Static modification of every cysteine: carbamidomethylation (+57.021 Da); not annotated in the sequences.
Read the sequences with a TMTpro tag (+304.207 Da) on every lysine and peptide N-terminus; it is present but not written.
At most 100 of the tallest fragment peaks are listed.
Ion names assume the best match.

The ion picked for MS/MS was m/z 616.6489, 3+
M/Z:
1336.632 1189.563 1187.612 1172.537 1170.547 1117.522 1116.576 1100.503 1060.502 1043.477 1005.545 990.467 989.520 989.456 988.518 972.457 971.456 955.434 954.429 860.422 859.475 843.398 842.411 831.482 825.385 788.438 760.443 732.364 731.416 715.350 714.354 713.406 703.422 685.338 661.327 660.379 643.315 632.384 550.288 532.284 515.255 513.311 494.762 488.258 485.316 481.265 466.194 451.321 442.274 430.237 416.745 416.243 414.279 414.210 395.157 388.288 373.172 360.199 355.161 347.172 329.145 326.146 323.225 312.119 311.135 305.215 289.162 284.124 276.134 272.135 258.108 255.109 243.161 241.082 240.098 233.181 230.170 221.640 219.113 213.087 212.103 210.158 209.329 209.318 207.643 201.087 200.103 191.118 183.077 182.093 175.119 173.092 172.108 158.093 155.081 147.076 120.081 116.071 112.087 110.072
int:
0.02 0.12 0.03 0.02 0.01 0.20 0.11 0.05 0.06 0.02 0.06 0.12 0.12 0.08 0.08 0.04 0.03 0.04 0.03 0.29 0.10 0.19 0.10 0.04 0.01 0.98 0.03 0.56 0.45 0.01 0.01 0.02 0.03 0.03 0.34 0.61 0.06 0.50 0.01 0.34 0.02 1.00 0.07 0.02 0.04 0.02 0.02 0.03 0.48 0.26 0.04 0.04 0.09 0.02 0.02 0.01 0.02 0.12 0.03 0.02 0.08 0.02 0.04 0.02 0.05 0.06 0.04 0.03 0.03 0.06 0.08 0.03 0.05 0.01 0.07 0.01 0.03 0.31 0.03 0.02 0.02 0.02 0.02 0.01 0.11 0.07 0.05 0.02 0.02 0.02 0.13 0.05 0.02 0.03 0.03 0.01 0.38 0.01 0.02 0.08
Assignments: [(175.119, "y1 +R"), (289.162, "y2 +N"), (360.199, "y3 +A"), (532.284, "y5 +TA"), (661.327, "y6 +E"), (732.364, "y7 +A"), (860.422, "y8 +Q"), (989.456, "y9 +E"), (1060.502, "y10 +A"), (1117.522, "y11 +G"), (442.274, "b1 +H"), (221.640, "b1^2"), (513.311, "b2 +A"), (660.379, "b3 +F"), (731.416, "b4 +A"), (788.438, "b5 +G"), (859.475, "b6 +A"), (430.237, "b6^2"), (988.518, "b7 +E"), (494.762, "b7^2"), (1116.576, "b8 +Q"), (1187.612, "b9 +A"), (158.093, "y1-NH3"), (272.135, "y2-NH3"), (414.210, "y4-NH3"), (515.255, "y5-NH3"), (643.315, "y6-H2O"), (714.354, "y7-H2O"), (842.411, "y8-H2O"), (843.398, "y8-NH3"), (971.456, "y9-H2O"), (1043.477, "y10-NH3"), (1100.503, "y11-NH3"), (1170.547, "y12-H2O"), (713.406, "b4-H2O"), (414.279, "a1"), (485.316, "a2"), (632.384, "a3"), (703.422, "a4"), (760.443, "a5"), (831.482, "a6"), (155.081, "internal TA-H2O"), (172.108, "internal QA-CO"), (173.092, "internal TA"), (183.077, "internal AE-H2O"), (191.118, "internal AF-CO"), (200.103, "internal QA"), (201.087, "internal AE"), (219.113, "internal AF"), (240.098, "internal EQ-H2O"), (258.108, "internal EQ"), (276.134, "internal FAG"), (311.135, "internal AEQ-H2O"), (329.145, "internal AEQ"), (347.172, "internal AFAG"), (373.172, "internal AETA"), (110.072, "immonium H"), (112.087, "immonium R-NH3"), (120.081, "immonium F"), (305.215, "intact tag")]
Call: HAFAGAEQAETAANR, secure, 99%
Molecular formula: C72[13C]7H123N23[15N]2O26
Precursor error: +0.1 ppm
Share of listed intensity explained: 87%
Stretches of unproven order: T11-A12

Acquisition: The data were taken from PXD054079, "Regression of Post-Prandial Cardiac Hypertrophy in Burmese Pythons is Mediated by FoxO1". The sample under study is from Python bivittatus. Experimental condition: material: heart ventricle tissue; mixed: pooled feeding timepoints (TMT multiplex). Peptides were produced with trypsin as the protease. The instrument was Q Exactive HF-X. Note that fragments of known charge are reported as if singly charged.